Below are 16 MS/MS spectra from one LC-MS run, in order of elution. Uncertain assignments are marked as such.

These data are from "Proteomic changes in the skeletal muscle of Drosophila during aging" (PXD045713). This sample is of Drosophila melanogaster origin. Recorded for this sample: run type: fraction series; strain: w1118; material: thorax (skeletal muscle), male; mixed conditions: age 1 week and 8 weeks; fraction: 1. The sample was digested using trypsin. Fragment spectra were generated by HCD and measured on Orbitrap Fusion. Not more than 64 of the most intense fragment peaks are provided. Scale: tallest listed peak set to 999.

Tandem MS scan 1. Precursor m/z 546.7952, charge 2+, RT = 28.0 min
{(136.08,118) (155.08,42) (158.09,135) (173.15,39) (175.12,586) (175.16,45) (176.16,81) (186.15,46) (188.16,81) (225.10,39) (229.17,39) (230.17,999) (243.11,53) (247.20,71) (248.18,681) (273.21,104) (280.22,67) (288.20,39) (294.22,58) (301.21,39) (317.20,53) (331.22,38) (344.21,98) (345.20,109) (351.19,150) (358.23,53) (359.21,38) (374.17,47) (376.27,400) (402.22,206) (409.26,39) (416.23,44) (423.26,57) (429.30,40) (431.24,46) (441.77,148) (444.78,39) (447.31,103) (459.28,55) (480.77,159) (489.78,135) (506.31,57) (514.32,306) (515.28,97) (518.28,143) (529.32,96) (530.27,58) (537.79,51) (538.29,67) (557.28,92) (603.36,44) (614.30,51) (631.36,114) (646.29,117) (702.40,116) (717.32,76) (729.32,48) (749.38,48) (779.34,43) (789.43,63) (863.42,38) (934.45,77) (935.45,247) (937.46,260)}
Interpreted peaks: 175.12 = y1 | 749.38 = y7 | 344.21 = b1 | 431.24 = b2 | 518.28 = b3 | 631.36 = b4 | 702.40 = b5 | 789.43 = b6 | 158.09 = y1-17 | 374.17 = y3-17 | 603.36 = a4 | 537.79 = prec-18(2+) | 538.29 = prec-17(2+) | 230.17 = whole tag
Assignment: (+229.16)-NSSIASER
Match probability: 85%

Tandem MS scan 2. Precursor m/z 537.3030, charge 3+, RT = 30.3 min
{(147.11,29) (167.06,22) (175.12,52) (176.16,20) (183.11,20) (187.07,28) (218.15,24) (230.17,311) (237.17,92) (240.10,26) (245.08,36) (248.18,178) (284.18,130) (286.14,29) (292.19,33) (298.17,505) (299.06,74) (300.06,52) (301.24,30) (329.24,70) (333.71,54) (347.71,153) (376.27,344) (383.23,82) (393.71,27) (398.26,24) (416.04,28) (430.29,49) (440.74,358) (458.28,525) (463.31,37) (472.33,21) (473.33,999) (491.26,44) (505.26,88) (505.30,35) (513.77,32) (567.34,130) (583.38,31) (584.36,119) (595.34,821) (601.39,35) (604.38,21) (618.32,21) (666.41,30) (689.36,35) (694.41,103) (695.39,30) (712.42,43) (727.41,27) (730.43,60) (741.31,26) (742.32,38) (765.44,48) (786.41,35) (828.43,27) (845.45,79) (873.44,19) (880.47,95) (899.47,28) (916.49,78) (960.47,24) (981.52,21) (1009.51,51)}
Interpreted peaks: 376.27 = y1 | 473.33 = y2 | 237.17 = y2(2+) | 601.39 = y3 | 730.43 = y4 | 845.45 = y5 | 916.49 = y6 | 329.24 = b1 | 458.28 = b2 | 595.34 = b3 | 298.17 = b3(2+) | 694.41 = b4 | 347.71 = b4(2+) | 765.44 = b5 | 383.23 = b5(2+) | 880.47 = b6 | 440.74 = b6(2+) | 1009.51 = b7 | 505.26 = b7(2+) | 583.38 = y3-18 | 584.36 = y3-17 | 712.42 = y4-18 | 828.43 = y5-17 | 899.47 = y6-17 | 301.24 = a1 | 430.29 = a2 | 567.34 = a3 | 666.41 = a4 | 981.52 = a7 | 187.07 = internal AD | 245.08 = internal DE | 286.14 = internal VAD | 230.17 = whole tag
Assignment: (+229.16)-VEHVADEQPK(+229.16)
Match probability: 99%

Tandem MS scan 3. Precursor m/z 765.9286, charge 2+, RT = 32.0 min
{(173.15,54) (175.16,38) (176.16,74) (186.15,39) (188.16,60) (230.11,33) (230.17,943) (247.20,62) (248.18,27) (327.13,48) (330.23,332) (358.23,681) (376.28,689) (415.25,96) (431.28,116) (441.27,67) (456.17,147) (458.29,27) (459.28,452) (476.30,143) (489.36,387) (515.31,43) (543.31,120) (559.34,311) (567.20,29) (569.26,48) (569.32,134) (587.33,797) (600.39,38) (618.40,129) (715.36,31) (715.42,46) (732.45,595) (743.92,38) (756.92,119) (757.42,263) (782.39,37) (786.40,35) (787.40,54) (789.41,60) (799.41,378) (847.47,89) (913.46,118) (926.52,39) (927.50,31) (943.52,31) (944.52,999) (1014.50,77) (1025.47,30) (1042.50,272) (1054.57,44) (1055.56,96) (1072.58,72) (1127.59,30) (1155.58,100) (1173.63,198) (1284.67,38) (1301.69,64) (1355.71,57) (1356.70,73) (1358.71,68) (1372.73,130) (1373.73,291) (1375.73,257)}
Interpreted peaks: 376.28 = y1 | 489.36 = y2 | 618.40 = y3 | 732.45 = y4 | 847.47 = y5 | 944.52 = y6 | 1072.58 = y7 | 1173.63 = y8 | 358.23 = b1 | 459.28 = b2 | 587.33 = b3 | 799.41 = b5 | 913.46 = b6 | 1042.50 = b7 | 1155.58 = b8 | 600.39 = y3-18 | 715.42 = y4-17 | 926.52 = y6-18 | 927.50 = y6-17 | 1054.57 = y7-18 | 1055.56 = y7-17 | 441.27 = b2-18 | 569.32 = b3-18 | 782.39 = b5-17 | 1025.47 = b7-17 | 330.23 = a1 | 431.28 = a2 | 559.34 = a3 | 1014.50 = a7 | 1127.59 = a8 | 756.92 = prec-18(2+) | 757.42 = prec-17(2+) | 230.11 = internal TQ | 327.13 = internal PDN | 456.17 = internal PDNE | 569.26 = internal PDNEI | 230.17 = whole tag
Assignment: (+229.16)-QTQPDNEIK(+229.16)
Match probability: 99%

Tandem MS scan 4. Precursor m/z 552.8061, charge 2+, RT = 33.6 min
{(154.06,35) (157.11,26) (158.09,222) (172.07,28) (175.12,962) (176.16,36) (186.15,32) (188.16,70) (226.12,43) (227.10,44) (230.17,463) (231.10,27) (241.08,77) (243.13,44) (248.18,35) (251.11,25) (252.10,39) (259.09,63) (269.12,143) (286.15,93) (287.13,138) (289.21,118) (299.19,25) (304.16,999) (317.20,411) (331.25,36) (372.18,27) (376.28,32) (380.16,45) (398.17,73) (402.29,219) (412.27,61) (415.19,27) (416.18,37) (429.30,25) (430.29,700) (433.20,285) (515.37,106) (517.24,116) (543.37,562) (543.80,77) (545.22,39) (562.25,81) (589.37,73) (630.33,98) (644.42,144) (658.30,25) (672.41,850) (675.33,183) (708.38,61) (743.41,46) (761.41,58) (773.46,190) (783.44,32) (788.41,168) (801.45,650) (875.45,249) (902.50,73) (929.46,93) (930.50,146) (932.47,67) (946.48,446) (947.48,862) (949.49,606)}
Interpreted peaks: 175.12 = y1 | 304.16 = y2 | 433.20 = y3 | 562.25 = y4 | 675.33 = y5 | 788.41 = y6 | 317.20 = b1 | 430.29 = b2 | 543.37 = b3 | 672.41 = b4 | 801.45 = b5 | 930.50 = b6 | 157.11 = y1-18 | 158.09 = y1-17 | 286.15 = y2-18 | 287.13 = y2-17 | 415.19 = y3-18 | 416.18 = y3-17 | 545.22 = y4-17 | 658.30 = y5-17 | 412.27 = b2-18 | 783.44 = b5-18 | 289.21 = a1 | 402.29 = a2 | 515.37 = a3 | 644.42 = a4 | 773.46 = a5 | 902.50 = a6 | 543.80 = prec-18(2+) | 231.10 = internal EE-28 | 241.08 = internal EE-18 | 243.13 = internal IE | 259.09 = internal EE | 372.18 = internal IEE | 230.17 = whole tag
Assignment: (+229.16)-SIIEEER
Match probability: 99%

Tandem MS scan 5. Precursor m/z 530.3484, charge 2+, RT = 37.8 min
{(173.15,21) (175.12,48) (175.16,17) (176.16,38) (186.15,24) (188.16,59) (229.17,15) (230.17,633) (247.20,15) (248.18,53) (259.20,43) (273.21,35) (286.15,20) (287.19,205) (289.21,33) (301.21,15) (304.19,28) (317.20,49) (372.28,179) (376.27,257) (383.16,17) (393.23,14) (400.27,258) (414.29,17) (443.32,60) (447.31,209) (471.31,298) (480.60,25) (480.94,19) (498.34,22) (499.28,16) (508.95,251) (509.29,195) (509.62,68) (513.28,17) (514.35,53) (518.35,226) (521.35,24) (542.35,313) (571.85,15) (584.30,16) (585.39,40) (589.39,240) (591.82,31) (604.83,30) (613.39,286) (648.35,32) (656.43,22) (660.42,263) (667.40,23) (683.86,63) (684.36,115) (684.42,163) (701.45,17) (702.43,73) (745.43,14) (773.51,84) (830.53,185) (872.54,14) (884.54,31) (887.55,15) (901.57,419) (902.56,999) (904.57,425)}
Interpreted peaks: 376.27 = y1 | 447.31 = y2 | 518.35 = y3 | 589.39 = y4 | 660.42 = y5 | 400.27 = b2 | 471.31 = b3 | 542.35 = b4 | 613.39 = b5 | 684.42 = b6 | 372.28 = a2 | 443.32 = a3 | 514.35 = a4 | 585.39 = a5 | 656.43 = a6 | 521.35 = prec-18(2+) | 230.17 = whole tag
Assignment: (+229.16)-VAAAAAK(+229.16)
Match probability: 70%

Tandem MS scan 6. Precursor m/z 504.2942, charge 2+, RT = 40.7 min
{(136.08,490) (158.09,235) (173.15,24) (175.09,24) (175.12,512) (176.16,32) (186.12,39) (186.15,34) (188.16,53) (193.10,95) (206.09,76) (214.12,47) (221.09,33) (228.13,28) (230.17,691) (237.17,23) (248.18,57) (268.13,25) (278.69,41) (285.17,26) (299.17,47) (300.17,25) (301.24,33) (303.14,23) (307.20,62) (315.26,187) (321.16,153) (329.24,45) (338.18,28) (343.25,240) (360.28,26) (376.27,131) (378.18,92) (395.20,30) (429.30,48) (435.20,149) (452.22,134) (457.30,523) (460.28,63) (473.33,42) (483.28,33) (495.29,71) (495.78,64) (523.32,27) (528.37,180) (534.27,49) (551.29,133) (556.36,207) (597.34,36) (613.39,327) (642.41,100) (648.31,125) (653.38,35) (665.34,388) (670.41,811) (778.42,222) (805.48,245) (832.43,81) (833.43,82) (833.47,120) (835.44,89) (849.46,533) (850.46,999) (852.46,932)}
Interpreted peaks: 175.12 = y1 | 338.18 = y2 | 395.20 = y3 | 452.22 = y4 | 551.29 = y5 | 665.34 = y6 | 343.25 = b1 | 457.30 = b2 | 556.36 = b3 | 613.39 = b4 | 670.41 = b5 | 833.47 = b6 | 158.09 = y1-17 | 321.16 = y2-17 | 378.18 = y3-17 | 435.20 = y4-17 | 534.27 = y5-17 | 648.31 = y6-17 | 653.38 = b5-17 | 315.26 = a1 | 429.30 = a2 | 528.37 = a3 | 642.41 = a5 | 805.48 = a6 | 495.29 = prec-18(2+) | 495.78 = prec-17(2+) | 186.12 = internal NV-28 | 193.10 = internal GY-28 | 214.12 = internal NV | 221.09 = internal GY | 136.08 = Y immonium | 230.17 = whole tag
Assignment: (+229.16)-LNVGGYR
Match probability: 99%

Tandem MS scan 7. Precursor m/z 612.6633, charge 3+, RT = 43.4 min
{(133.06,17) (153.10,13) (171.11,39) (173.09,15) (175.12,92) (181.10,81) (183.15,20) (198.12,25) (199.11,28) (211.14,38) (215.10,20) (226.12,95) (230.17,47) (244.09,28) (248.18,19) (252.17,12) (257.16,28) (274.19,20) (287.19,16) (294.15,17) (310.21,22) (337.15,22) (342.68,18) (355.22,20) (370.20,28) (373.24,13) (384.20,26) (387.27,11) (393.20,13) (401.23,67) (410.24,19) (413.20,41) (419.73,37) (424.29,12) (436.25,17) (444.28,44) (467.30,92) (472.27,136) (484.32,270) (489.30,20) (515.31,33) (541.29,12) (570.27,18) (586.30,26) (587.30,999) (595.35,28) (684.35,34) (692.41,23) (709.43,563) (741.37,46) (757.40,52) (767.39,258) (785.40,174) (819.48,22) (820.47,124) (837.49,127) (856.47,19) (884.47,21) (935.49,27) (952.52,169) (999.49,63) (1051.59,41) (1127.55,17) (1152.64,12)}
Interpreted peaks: 175.12 = y1 | 274.19 = y2 | 387.27 = y3 | 484.32 = y4 | 709.43 = y6 | 355.22 = y6(2+) | 837.49 = y7 | 952.52 = y8 | 1051.59 = y9 | 1152.64 = y10 | 287.19 = b1 | 401.23 = b2 | 472.27 = b3 | 587.30 = b4 | 684.35 = b5 | 785.40 = b6 | 884.47 = b7 | 999.49 = b8 | 1127.55 = b9 | 257.16 = y2-17 | 467.30 = y4-17 | 595.35 = y5-17 | 692.41 = y6-17 | 820.47 = y7-17 | 935.49 = y8-17 | 570.27 = b4-17 | 767.39 = b6-18 | 373.24 = a2 | 444.28 = a3 | 757.40 = a6 | 856.47 = a7 | 171.11 = internal PT-28 | 181.10 = internal PT-18 | 183.15 = internal PL-28 | 198.12 = internal QP-28 | 199.11 = internal PT | 211.14 = internal PL | 215.10 = internal VD | 226.12 = internal QP | 244.09 = internal DQ | 310.21 = internal PLV | 413.20 = internal DPTV | 436.25 = internal PQPL | 230.17 = whole tag
Assignment: (+229.16)-GNADPTVDQPQPLVR
Match probability: 99%

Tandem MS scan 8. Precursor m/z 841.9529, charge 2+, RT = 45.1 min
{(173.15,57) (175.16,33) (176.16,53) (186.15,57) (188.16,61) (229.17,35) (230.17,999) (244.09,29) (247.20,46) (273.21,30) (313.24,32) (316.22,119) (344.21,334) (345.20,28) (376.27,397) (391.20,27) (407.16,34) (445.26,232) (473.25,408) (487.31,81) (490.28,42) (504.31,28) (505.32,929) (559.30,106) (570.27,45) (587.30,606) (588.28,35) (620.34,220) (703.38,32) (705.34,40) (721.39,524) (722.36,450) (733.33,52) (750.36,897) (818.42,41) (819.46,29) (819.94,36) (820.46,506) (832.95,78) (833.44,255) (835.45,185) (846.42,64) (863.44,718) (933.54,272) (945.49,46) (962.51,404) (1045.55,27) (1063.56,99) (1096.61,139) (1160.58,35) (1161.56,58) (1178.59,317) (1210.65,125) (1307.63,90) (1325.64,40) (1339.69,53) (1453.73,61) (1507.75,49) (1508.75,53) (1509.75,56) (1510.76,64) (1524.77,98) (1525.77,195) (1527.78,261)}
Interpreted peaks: 376.27 = y1 | 505.32 = y2 | 620.34 = y3 | 721.39 = y4 | 820.46 = y5 | 933.54 = y6 | 1096.61 = y7 | 1210.65 = y8 | 1339.69 = y9 | 344.21 = b1 | 473.25 = b2 | 587.30 = b3 | 750.36 = b4 | 863.44 = b5 | 962.51 = b6 | 1063.56 = b7 | 1178.59 = b8 | 1307.63 = b9 | 487.31 = y2-18 | 703.38 = y4-18 | 570.27 = b3-17 | 733.33 = b4-17 | 846.42 = b5-17 | 945.49 = b6-17 | 1045.55 = b7-18 | 1160.58 = b8-18 | 1161.56 = b8-17 | 316.22 = a1 | 445.26 = a2 | 559.30 = a3 | 722.36 = a4 | 835.45 = a5 | 832.95 = prec-18(2+) | 833.44 = prec-17(2+) | 244.09 = internal EN | 391.20 = internal NYI | 407.16 = internal ENY | 230.17 = whole tag
Assignment: (+229.16)-NENYIVTDEK(+229.16)
Match probability: 99%

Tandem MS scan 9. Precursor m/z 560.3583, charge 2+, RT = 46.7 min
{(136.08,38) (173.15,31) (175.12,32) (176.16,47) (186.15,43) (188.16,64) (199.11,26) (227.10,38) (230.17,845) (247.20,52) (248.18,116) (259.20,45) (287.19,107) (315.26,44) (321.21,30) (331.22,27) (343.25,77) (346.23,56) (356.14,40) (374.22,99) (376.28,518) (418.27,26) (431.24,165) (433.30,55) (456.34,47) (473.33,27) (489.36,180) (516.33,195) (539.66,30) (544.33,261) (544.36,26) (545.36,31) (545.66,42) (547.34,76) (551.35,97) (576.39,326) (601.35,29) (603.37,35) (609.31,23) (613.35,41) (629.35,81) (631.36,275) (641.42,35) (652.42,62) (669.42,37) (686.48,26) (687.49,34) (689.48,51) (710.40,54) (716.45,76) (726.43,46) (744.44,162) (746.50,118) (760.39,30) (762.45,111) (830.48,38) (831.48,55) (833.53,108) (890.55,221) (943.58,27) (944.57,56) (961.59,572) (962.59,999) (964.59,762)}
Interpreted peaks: 376.28 = y1 | 489.36 = y2 | 576.39 = y3 | 689.48 = y4 | 746.50 = y5 | 833.53 = y6 | 287.19 = b1 | 374.22 = b2 | 431.24 = b3 | 544.33 = b4 | 631.36 = b5 | 744.44 = b6 | 613.35 = b5-18 | 726.43 = b6-18 | 259.20 = a1 | 346.23 = a2 | 516.33 = a4 | 603.37 = a5 | 716.45 = a6 | 551.35 = prec-18(2+) | 230.17 = whole tag
Assignment: (+229.16)-GSGISLK(+229.16)
Match probability: 80%
Competing matches: (+229.16)-GSGLSIK(+229.16) 15%
I/L variants: identical fragment masses.

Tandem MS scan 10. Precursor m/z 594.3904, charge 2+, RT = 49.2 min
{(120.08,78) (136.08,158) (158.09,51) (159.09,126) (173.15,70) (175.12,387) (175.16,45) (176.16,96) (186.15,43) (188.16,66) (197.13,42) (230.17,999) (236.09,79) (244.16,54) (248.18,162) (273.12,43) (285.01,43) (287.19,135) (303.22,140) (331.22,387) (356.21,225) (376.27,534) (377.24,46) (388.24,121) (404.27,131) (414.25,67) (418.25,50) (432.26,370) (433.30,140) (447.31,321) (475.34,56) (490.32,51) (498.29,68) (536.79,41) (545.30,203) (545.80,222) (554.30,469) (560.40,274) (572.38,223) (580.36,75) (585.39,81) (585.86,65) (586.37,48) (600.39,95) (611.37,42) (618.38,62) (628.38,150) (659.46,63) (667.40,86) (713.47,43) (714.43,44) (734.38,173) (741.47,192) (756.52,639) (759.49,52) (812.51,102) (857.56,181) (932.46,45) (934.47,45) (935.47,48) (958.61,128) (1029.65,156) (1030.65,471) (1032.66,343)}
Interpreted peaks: 376.27 = y1 | 447.31 = y2 | 560.40 = y3 | 659.46 = y4 | 756.52 = y5 | 857.56 = y6 | 331.22 = b1 | 432.26 = b2 | 628.38 = b4 | 741.47 = b5 | 812.51 = b6 | 414.25 = b2-18 | 303.22 = a1 | 404.27 = a2 | 600.39 = a4 | 713.47 = a5 | 585.39 = prec-18(2+) | 230.17 = whole tag
Assignment: (+229.16)-TTPVLAK(+229.16)
Match probability: 95%

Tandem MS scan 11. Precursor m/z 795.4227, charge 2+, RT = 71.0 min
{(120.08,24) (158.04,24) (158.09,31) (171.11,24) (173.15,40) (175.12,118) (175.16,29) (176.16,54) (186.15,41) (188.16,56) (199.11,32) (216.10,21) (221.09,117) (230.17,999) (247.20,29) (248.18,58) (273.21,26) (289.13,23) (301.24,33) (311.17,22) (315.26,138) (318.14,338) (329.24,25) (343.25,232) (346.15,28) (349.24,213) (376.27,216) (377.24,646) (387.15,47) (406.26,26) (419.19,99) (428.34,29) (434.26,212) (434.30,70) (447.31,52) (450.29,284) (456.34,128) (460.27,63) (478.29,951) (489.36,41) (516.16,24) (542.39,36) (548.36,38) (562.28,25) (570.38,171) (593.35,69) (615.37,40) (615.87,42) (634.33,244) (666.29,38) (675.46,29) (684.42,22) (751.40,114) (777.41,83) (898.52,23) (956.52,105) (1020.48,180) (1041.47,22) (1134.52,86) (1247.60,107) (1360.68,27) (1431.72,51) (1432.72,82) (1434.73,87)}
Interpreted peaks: 175.12 = y1 | 634.33 = y6 | 1020.48 = y10 | 1134.52 = y11 | 1247.60 = y12 | 343.25 = b1 | 456.34 = b2 | 570.38 = b3 | 956.52 = b7 | 158.09 = y1-17 | 289.13 = y2-17 | 346.15 = y3-17 | 315.26 = a1 | 428.34 = a2 | 542.39 = a3 | 216.10 = internal SAG | 387.15 = internal PSSD | 230.17 = whole tag
Assignment: (+229.16)-LLNPSSDISAGMR
Match probability: 90%

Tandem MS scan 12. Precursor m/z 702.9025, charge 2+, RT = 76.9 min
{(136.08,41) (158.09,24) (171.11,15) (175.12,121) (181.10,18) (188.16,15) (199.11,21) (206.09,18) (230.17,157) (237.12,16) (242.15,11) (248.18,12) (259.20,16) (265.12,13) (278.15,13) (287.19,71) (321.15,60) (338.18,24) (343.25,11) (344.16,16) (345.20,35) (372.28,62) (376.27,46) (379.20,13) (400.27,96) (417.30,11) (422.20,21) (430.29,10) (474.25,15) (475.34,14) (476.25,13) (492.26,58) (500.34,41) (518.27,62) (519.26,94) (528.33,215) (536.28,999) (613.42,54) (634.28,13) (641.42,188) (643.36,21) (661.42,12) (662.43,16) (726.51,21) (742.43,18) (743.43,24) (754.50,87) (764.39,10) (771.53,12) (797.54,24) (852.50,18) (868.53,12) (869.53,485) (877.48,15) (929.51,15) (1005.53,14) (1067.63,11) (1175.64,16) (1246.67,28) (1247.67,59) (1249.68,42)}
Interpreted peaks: 175.12 = y1 | 338.18 = y2 | 536.28 = y4 | 764.39 = y6 | 877.48 = y7 | 1005.53 = y8 | 287.19 = b1 | 400.27 = b2 | 528.33 = b3 | 641.42 = b4 | 754.50 = b5 | 869.53 = b6 | 1067.63 = b8 | 158.09 = y1-17 | 321.15 = y2-17 | 422.20 = y3-17 | 518.27 = y4-18 | 519.26 = y4-17 | 634.28 = y5-17 | 852.50 = b6-17 | 259.20 = a1 | 372.28 = a2 | 500.34 = a3 | 613.42 = a4 | 726.51 = a5 | 171.11 = internal PT-28 | 181.10 = internal PT-18 | 199.11 = internal PT | 237.12 = internal TY-28 | 242.15 = internal LQ | 265.12 = internal TY | 136.08 = Y immonium | 230.17 = whole tag
Assignment: (+229.16)-GLQLIDPTYR
Match probability: 99%

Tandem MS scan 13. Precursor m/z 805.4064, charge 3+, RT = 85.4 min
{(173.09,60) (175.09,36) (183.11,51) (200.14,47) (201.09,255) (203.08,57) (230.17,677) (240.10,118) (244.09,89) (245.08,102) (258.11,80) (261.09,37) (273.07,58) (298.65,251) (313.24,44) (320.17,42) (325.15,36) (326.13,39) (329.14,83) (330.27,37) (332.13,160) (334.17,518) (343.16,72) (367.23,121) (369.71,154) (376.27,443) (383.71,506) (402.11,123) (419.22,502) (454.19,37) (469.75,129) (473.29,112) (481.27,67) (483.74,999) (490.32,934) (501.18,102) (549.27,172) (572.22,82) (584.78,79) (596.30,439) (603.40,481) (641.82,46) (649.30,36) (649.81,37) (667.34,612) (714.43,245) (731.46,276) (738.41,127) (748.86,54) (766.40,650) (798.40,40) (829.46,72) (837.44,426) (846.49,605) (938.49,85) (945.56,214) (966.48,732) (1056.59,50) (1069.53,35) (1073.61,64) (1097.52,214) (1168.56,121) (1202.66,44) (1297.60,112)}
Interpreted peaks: 376.27 = y1 | 490.32 = y2 | 603.40 = y3 | 731.46 = y4 | 846.49 = y5 | 945.56 = y6 | 1073.61 = y7 | 1202.66 = y8 | 367.23 = b1 | 481.27 = b2 | 596.30 = b3 | 298.65 = b3(2+) | 667.34 = b4 | 334.17 = b4(2+) | 766.40 = b5 | 383.71 = b5(2+) | 714.43 = y4-17 | 829.46 = y5-17 | 1056.59 = y7-17 | 738.41 = a5 | 173.09 = internal AE-28 | 175.09 = internal MA-28 | 201.09 = internal AE | 203.08 = internal MA | 240.10 = internal EQ-18 | 244.09 = internal DQ | 245.08 = internal DE | 258.11 = internal EQ | 261.09 = internal EM | 329.14 = internal AEQ | 332.13 = internal EMA | 343.16 = internal QVD | 230.17 = whole tag
Assignment: (+229.16)-HNDAVDEMAEQVDQLNK(+229.16)
Match probability: 99%

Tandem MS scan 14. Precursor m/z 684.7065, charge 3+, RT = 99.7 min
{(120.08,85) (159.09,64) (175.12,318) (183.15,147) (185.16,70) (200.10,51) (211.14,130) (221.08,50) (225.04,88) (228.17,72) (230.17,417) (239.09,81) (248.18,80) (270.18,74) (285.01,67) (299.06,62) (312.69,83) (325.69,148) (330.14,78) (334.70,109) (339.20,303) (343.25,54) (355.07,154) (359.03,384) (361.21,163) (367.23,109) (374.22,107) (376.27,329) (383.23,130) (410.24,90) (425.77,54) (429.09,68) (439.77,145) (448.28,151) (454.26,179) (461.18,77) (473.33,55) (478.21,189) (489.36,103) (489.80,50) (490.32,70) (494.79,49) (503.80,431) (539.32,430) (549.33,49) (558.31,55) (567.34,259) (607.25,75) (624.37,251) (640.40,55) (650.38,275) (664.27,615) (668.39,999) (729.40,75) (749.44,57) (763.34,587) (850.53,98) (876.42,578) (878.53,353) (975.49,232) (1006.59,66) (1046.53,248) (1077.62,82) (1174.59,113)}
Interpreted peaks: 175.12 = y1 | 478.21 = y4 | 607.25 = y5 | 664.27 = y6 | 763.34 = y7 | 876.42 = y8 | 975.49 = y9 | 1046.53 = y10 | 1174.59 = y11 | 367.23 = b1 | 454.26 = b2 | 567.34 = b3 | 668.39 = b4 | 334.70 = b4(2+) | 383.23 = b5(2+) | 878.53 = b6 | 439.77 = b6(2+) | 1006.59 = b7 | 503.80 = b7(2+) | 1077.62 = b8 | 539.32 = b8(2+) | 330.14 = y3-17 | 461.18 = y4-17 | 549.33 = b3-18 | 650.38 = b4-18 | 325.69 = b4-18(2+) | 374.22 = b5-18(2+) | 494.79 = b7-18(2+) | 640.40 = a4 | 850.53 = a6 | 183.15 = internal PL-28 | 200.10 = internal QA | 211.14 = internal PL | 270.18 = internal LVG | 339.20 = internal PLQ | 410.24 = internal PLQA | 230.17 = whole tag
Assignment: (+229.16)-HSLTPLQAVLVGEMGDR
Match probability: 99%

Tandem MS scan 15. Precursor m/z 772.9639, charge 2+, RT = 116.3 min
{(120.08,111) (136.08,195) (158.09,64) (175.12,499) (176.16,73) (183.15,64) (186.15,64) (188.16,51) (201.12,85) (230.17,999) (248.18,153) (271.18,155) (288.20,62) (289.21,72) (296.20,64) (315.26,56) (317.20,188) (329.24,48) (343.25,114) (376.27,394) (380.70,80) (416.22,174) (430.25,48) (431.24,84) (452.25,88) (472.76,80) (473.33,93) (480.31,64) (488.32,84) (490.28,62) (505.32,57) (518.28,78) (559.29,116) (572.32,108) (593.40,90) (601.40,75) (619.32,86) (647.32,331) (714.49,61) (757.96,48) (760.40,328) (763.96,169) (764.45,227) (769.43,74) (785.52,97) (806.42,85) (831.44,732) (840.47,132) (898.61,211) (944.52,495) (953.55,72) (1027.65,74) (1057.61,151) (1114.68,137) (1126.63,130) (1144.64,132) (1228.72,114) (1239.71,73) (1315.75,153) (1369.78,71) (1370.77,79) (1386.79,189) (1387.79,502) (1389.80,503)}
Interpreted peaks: 175.12 = y1 | 288.20 = y2 | 488.32 = y4 | 601.40 = y5 | 714.49 = y6 | 785.52 = y7 | 898.61 = y8 | 1027.65 = y9 | 1114.68 = y10 | 1228.72 = y11 | 317.20 = b1 | 431.24 = b2 | 518.28 = b3 | 647.32 = b4 | 760.40 = b5 | 831.44 = b6 | 944.52 = b7 | 1057.61 = b8 | 1144.64 = b9 | 158.09 = y1-17 | 271.18 = y2-17 | 1126.63 = b9-18 | 1239.71 = b10-18 | 289.21 = a1 | 490.28 = a3 | 619.32 = a4 | 763.96 = prec-18(2+) | 764.45 = prec-17(2+) | 201.12 = internal IS | 230.17 = whole tag
Assignment: (+229.16)-SNSELALISILR
Match probability: 99%

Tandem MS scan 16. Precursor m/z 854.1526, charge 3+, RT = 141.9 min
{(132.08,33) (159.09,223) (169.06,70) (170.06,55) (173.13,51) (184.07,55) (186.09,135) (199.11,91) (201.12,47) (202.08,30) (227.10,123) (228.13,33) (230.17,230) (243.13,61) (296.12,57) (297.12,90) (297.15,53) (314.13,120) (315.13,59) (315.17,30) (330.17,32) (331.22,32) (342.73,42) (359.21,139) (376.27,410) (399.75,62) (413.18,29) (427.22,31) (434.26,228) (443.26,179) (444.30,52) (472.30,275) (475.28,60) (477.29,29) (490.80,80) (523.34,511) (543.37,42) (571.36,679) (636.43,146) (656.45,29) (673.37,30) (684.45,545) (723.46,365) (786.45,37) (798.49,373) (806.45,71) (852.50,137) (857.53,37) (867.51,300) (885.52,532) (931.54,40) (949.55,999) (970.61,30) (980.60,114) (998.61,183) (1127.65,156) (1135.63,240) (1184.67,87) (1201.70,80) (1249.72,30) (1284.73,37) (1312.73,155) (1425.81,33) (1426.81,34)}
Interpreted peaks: 376.27 = y1 | 523.34 = y2 | 636.43 = y3 | 723.46 = y4 | 852.50 = y5 | 949.55 = y6 | 475.28 = y6(2+) | 1135.63 = y7 | 359.21 = b1 | 472.30 = b2 | 571.36 = b3 | 684.45 = b4 | 798.49 = b5 | 885.52 = b6 | 998.61 = b7 | 1127.65 = b8 | 1184.67 = b9 | 1312.73 = b10 | 1425.81 = b11 | 931.54 = y6-18 | 867.51 = b6-18 | 980.60 = b7-18 | 331.22 = a1 | 444.30 = a2 | 543.37 = a3 | 656.45 = a4 | 857.53 = a6 | 970.61 = a7 | 1284.73 = a10 | 173.13 = internal SL-28 | 184.07 = internal NS-18 | 186.09 = internal GQ | 199.11 = internal PE-28 | 201.12 = internal SL | 202.08 = internal NS | 227.10 = internal PE | 228.13 = internal IN | 243.13 = internal LE | 296.12 = internal PES-18 | 297.12 = internal EGQ-18 | 297.15 = internal INS-18 | 314.13 = internal PES | 315.13 = internal EGQ | 315.17 = internal INS | 330.17 = internal SLE | 413.18 = internal WPE | 427.22 = internal PESL | 159.09 = W immonium | 230.17 = whole tag | 1426.81 = b11 13C
Assignment: (+229.16)-EIVINSLEGQIWPESLFK(+229.16)
Match probability: 99%